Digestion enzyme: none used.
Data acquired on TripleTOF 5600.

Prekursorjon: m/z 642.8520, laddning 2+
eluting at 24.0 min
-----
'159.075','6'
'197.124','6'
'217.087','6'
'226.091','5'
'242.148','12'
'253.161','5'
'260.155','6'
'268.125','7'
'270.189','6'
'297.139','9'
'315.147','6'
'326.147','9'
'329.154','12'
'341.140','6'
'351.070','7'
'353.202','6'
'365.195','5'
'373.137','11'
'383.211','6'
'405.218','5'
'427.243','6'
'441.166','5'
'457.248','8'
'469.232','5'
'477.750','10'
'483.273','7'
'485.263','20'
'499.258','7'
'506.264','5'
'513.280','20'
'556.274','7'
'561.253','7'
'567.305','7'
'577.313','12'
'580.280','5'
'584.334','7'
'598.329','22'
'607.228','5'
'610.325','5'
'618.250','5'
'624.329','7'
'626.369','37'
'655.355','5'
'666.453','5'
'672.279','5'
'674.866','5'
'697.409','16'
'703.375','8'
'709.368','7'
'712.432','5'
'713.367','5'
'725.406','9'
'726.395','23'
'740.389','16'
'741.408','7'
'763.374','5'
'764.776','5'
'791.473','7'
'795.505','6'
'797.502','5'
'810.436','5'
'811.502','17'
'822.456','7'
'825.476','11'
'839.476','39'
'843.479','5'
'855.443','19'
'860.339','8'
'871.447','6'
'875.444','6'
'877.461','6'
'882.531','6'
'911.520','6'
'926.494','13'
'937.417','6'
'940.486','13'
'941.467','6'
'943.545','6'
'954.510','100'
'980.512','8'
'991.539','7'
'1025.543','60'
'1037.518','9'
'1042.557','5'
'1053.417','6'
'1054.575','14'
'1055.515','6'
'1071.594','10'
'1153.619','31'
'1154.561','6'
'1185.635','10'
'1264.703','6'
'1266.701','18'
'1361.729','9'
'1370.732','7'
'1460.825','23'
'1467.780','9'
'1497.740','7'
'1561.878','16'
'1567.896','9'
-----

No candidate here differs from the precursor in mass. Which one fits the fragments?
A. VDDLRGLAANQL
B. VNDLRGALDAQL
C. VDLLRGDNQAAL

Answer: B
Match counts for b and y ions: 7 for A, 15 for B and 4 for C.

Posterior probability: 0.99
Fragment assignments: 260.155 -> y2, 843.479 -> y8, 1071.594 -> y10, 1185.635 -> y11, 329.154 -> b3, 598.329 -> b5, 655.355 -> b6, 726.395 -> b7, 839.476 -> b8, 954.510 -> b9, 477.750 -> b9^2, 1025.543 -> b10, 513.280 -> b10^2, 1153.619 -> b11, 577.313 -> b11^2, 242.148 -> y2-H2O, 825.476 -> y8-H2O, 1054.575 -> y10-NH3, 584.334 -> y11-H2O^2, 709.368 -> b7-NH3, 822.456 -> b8-NH3, 469.232 -> b9-NH3^2